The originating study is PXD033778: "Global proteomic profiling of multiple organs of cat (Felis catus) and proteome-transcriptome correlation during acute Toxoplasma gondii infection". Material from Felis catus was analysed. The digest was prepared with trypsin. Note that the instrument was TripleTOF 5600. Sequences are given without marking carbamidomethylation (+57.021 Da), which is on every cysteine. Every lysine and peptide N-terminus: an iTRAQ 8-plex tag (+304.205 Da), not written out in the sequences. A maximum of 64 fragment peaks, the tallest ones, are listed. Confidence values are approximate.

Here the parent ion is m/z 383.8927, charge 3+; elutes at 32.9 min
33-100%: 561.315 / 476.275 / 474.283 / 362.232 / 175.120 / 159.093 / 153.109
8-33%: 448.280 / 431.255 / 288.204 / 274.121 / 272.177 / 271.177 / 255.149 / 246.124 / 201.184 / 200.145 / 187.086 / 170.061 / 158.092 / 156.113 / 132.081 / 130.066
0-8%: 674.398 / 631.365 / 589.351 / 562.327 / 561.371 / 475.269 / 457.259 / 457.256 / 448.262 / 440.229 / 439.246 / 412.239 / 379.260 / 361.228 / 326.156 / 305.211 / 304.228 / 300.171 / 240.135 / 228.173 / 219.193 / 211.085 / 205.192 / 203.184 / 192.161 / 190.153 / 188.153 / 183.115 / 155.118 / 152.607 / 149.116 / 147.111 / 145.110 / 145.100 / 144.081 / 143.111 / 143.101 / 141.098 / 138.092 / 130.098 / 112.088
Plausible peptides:
1) GNLSWLR (near certain)
PTMs: only the fixed ones | Chemical formula: C45[13C]7H84N15[15N]O13 | Theoretical neutral mass: 1148.6609 Da | Precursor error: -4.0 ppm | Protein match: Osteoclast stimulating factor 1 (OSTF1, A0ABI7YNR4)
Annotation: 175.120 y1, 288.204 y2, 474.283 y3, 561.315 y4, 674.398 y5, 362.232 b1, 476.275 b2, 589.351 b3, 158.092 y1-NH3, 271.177 y2-NH3, 457.256 y3-NH3, 448.280 a2, 561.371 a3, 246.124 SW-CO internal, 272.177 WL-CO internal, 274.121 SW internal, 300.171 WL internal, 112.088 imm. R-NH3, 159.093 imm. W, 305.211 cleaved tag